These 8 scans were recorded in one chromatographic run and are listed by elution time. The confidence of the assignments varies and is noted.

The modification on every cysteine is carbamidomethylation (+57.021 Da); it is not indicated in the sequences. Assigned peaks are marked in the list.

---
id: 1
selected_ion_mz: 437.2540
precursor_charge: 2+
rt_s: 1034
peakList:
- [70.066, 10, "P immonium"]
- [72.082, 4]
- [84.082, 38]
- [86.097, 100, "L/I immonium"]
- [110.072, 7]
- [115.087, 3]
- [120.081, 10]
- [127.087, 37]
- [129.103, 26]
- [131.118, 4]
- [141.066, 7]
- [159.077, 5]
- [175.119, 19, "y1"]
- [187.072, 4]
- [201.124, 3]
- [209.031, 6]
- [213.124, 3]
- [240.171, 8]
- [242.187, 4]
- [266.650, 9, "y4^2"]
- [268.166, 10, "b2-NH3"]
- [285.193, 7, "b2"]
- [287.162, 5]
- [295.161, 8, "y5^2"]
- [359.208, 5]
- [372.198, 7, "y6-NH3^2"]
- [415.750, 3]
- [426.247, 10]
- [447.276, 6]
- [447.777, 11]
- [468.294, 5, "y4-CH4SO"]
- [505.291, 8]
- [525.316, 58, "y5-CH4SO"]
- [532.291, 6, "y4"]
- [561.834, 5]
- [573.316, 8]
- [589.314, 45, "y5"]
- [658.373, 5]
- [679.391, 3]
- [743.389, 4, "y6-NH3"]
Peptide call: LK[+43.0058]GPLM[+15.9949]R
Probability: 0.80
Alternatives: [+43.0058]-LKGPLM[+15.9949]R (prob. 0.05)
These differ only in where the modification sits.

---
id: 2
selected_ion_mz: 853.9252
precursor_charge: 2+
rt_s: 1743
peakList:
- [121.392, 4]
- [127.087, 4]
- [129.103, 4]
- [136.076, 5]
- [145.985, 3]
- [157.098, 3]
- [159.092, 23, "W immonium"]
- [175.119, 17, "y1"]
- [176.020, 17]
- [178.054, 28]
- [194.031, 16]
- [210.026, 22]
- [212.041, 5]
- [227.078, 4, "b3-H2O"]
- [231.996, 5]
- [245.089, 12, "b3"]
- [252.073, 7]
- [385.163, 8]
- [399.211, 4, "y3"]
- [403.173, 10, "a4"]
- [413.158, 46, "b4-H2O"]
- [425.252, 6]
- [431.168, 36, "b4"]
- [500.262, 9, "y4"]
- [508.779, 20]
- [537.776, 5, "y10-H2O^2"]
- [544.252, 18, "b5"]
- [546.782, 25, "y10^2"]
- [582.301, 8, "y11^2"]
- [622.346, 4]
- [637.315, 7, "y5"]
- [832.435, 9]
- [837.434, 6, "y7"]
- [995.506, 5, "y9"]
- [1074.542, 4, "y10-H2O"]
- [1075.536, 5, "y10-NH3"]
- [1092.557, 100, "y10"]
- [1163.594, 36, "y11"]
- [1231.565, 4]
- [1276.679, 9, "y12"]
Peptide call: [+43.0058]-GGSWLAPGTSLHTSHR
Probability: 0.90

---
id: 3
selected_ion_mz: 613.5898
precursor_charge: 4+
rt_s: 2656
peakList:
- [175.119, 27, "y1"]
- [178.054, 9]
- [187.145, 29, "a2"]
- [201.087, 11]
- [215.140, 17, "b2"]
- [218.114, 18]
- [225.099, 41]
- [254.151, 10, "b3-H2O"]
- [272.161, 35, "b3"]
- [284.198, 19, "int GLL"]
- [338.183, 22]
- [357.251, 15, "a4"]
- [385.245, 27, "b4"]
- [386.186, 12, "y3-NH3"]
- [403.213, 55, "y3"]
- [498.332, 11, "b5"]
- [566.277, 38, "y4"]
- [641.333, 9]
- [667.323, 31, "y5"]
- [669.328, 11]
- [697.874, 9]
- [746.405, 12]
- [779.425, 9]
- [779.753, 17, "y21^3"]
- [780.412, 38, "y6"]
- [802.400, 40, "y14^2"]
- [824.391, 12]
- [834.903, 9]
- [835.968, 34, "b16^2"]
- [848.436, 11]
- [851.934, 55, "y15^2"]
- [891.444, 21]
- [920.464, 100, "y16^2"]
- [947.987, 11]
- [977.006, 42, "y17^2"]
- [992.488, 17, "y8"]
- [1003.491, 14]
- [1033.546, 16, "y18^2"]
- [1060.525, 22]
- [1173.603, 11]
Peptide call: ITGLLIHVGRPETAPDLTYPMR picked at isotope +1
Probability: 0.99

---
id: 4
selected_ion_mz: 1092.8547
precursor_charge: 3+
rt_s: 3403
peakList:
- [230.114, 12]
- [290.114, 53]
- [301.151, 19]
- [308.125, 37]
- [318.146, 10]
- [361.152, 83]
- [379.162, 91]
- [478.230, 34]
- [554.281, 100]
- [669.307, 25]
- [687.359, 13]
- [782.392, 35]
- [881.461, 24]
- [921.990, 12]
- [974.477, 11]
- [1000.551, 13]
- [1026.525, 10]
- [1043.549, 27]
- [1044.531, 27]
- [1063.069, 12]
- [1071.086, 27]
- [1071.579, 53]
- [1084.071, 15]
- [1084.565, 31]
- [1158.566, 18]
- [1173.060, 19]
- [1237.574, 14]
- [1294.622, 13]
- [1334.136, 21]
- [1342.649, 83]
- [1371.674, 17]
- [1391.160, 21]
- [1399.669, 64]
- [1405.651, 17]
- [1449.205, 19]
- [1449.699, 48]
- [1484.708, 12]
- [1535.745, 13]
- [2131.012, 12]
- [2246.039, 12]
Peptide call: no confident match

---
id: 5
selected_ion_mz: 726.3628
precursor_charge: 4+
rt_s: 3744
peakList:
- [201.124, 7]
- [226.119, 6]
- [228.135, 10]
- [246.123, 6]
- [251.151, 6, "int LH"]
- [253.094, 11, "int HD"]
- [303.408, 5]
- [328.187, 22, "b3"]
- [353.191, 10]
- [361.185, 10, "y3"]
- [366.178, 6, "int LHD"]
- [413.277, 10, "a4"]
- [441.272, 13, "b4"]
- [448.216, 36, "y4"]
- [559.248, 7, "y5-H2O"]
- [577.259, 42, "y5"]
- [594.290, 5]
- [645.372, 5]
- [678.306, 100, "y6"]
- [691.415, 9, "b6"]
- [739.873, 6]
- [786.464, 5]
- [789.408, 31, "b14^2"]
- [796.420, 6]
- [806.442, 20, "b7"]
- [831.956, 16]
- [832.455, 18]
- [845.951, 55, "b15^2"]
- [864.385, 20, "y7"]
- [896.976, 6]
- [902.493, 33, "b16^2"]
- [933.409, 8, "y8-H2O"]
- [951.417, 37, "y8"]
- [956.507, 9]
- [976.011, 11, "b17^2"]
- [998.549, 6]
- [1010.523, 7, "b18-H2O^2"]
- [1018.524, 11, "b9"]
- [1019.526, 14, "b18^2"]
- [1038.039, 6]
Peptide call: LVDILHDPDQRFAGLLM[+15.9949]SWTESGER picked at isotope +1
Probability: 0.99

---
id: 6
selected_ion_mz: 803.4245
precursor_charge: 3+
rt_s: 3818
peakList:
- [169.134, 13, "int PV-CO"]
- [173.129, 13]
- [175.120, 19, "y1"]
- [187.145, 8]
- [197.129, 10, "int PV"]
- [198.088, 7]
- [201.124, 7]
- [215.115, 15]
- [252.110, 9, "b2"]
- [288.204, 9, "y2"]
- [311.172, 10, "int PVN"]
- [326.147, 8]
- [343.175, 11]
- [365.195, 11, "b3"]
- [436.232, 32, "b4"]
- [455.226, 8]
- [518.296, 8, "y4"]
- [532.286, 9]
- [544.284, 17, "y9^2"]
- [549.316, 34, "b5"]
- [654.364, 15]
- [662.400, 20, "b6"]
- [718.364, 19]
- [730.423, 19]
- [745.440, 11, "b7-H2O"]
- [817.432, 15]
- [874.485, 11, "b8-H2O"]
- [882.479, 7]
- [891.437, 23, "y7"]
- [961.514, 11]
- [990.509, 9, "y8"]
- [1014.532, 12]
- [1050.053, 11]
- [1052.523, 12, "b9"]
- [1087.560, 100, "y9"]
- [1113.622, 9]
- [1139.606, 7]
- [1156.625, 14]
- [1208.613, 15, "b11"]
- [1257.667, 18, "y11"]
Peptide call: [+43.0058]-AHLAILTECVGLPVNQMTELR
Probability: 0.85

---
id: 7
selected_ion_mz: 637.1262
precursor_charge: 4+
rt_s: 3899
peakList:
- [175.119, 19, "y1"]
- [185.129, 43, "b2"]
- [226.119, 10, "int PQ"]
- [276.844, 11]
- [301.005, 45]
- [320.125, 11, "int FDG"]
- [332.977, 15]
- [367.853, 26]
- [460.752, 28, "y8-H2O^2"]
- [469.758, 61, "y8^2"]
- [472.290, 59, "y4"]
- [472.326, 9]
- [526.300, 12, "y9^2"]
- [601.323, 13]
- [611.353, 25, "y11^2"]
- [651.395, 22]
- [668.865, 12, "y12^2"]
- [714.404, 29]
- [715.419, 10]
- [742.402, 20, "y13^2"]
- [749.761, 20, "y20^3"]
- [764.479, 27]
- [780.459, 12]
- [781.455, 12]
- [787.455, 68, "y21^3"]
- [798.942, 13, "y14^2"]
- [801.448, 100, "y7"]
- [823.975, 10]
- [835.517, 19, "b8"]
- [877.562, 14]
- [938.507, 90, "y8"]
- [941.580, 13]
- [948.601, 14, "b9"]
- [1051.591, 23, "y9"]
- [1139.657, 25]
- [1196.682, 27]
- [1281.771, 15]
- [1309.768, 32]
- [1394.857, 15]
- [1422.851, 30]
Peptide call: AILGRPQVLIFDGLIHSLEPSLR picked at isotope +1
Probability: 0.99

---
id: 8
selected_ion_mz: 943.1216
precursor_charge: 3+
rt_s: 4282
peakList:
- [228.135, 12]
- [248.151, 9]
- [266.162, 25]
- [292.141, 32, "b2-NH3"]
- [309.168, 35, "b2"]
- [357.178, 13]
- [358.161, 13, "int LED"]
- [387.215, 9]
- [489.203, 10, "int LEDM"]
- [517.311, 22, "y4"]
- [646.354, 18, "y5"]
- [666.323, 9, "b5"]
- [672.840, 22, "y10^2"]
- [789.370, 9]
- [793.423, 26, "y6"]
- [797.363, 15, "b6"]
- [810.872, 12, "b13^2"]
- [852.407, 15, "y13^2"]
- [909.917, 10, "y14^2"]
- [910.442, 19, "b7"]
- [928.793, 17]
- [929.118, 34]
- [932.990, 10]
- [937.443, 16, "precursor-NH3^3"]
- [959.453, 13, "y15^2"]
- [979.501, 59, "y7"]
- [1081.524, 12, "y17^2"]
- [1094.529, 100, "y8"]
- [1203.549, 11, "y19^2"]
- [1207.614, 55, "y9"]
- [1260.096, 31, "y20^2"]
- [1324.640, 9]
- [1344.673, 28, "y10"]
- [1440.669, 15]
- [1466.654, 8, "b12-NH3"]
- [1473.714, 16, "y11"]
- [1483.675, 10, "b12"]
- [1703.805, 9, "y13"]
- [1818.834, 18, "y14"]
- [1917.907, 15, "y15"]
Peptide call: HK[+43.0058]LEDMIVDTEEHIDWFETQLR
Probability: 0.80
Alternatives: [+43.0058]-HKLEDMIVDTEEHIDWFETQLR (prob. 0.05)
These differ only in where the modification sits.

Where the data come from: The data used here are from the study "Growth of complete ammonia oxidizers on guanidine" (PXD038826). Taxon: Candidatus Nitrospira inopinata. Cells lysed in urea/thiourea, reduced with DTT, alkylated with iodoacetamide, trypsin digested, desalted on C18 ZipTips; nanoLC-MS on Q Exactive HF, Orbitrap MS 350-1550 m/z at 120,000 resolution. The digesting enzyme was trypsin. Peptides were fragmented with HCD and the spectra were recorded on Q Exactive HF.